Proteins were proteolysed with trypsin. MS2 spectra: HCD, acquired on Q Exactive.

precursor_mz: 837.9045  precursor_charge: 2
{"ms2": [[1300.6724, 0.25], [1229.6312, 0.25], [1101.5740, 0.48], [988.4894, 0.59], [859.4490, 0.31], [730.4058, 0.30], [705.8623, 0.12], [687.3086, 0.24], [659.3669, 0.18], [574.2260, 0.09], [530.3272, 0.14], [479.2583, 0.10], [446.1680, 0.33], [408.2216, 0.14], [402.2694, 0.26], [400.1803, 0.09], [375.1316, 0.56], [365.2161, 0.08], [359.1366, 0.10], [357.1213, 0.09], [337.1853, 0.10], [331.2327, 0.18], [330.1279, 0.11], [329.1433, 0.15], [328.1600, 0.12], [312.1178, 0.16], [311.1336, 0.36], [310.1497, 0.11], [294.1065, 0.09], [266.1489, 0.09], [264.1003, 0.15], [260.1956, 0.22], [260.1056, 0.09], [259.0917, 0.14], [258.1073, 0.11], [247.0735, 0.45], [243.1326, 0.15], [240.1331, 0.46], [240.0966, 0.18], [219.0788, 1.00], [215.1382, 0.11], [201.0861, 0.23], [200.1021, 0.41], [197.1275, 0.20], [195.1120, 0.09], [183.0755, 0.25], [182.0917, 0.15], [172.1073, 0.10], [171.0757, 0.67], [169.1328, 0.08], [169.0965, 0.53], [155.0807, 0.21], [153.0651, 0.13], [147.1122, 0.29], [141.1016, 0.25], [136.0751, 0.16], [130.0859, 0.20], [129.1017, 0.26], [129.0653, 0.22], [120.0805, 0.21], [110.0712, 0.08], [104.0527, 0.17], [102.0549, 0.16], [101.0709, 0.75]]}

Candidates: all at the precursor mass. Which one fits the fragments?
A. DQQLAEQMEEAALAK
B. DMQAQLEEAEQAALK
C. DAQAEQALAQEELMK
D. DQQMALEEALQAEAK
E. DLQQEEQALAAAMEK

Answer: B

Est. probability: 99%
Identified fragments:
imm(Q)	101.0709
imm(E)	102.0549
imm(M)	104.0527
y1-H2O	129.1017
y1-NH3	130.0859
y1	147.1122
int. QA-CO	172.1073
int. EA-H2O	183.0755
int. QA	200.1021
int. EA	201.0861
int. LE-CO	215.1382
a2	219.0788
int. EQ-H2O	240.0966
int. LE	243.1326
b2	247.0735
int. EQ	258.1073
int. EE	259.0917
int. MQ	260.1056
y2	260.1956
int. AEQ-H2O	311.1336
int. EEA-H2O	312.1178
int. QAQ	328.1600
int. AEQ	329.1433
int. EEA	330.1279
y3	331.2327
b3-H2O	357.1213
b3	375.1316
int. AEQA	400.1803
y4	402.2694
b4	446.1680
y5	530.3272
b5	574.2260
y6	659.3669
b6	687.3086
y13-H2O++	705.8623
y7	730.4058
y8	859.4490
y9	988.4894
y10	1101.5740
y11	1229.6312
y12	1300.6724